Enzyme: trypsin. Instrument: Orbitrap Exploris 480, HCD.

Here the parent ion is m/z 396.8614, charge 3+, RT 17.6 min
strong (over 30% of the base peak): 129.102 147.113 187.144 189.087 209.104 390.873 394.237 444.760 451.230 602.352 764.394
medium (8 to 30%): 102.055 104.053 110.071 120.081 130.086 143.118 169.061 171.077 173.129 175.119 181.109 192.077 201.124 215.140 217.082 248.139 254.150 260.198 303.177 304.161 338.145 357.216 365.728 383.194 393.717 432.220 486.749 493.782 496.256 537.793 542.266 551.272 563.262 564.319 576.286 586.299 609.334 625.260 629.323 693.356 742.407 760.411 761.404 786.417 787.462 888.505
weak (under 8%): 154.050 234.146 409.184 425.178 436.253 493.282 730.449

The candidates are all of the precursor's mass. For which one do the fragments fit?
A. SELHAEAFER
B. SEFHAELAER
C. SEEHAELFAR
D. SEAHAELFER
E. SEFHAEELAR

Select D (SEAHAELFER).

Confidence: 99%
Ion assignments:
- 102.055: imm(E)
- 110.071: imm(H)
- 120.081: imm(F)
- 175.119: y_1
- 189.087: a_2
- 217.082: b_2
- 304.161: y_2
- 338.145: int(EAH)
- 409.184: int(EAHA)
- 425.178: b_4
- 451.230: y_3
- 486.749: y_8++
- 542.266: y_9-H2O++
- 551.272: y_9++
- 564.319: y_4
- 625.260: b_6
- 693.356: y_5
- 764.394: y_6